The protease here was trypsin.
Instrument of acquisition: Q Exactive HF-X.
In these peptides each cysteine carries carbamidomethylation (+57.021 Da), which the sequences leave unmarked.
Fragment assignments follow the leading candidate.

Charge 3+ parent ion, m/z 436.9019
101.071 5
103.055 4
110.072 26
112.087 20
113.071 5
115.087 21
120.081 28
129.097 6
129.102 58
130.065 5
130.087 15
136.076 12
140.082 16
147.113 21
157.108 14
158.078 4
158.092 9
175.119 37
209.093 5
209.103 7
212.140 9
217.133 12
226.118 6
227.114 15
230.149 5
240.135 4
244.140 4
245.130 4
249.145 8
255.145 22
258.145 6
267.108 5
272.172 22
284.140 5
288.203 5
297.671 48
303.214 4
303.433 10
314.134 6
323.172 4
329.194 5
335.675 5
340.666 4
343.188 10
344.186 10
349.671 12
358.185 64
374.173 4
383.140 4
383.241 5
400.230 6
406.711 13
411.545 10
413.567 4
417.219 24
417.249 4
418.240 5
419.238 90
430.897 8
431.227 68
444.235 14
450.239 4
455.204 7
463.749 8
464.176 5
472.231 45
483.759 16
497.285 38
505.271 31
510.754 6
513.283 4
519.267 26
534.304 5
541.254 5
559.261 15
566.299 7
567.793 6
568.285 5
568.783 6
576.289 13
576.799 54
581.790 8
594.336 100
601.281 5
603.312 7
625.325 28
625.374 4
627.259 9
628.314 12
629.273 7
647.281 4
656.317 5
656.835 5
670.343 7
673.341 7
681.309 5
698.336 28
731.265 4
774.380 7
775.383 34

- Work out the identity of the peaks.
  175.119,y1 +R
272.172,y2 +P
400.230,y3 +Q
497.285,y4 +P
249.145,y4++
594.336,y5 +P
297.671,y5++
419.238,y7++ +SR
483.759,y8++ +E
576.799,y9++ +W
343.188,b2 +RW
472.231,b3 +E
559.261,b4 +S
358.185,b5++ +R
406.711,b6++ +P
519.267,b8++ +PQ
567.793,b9++ +P
157.108,y1-H2O
158.092,y1-NH3
255.145,y2-NH3
568.285,y9-NH3++
455.204,b3-NH3
541.254,b4-H2O
698.336,b5-NH3
349.671,b5-NH3++
510.754,b8-NH3++
444.235,a3
430.897,precursor-H2O+++
431.227,precursor-NH3+++
226.118,PQ internal
244.140,SR internal
323.172,PPQ internal
101.071,imm(Q)
112.087,imm(R-NH3)
568.783,y9-NH3++ isotope

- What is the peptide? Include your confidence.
  * RWESRPPQPR 99%

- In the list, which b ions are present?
  b2, b3, b4, b5, b6, b8 and b9.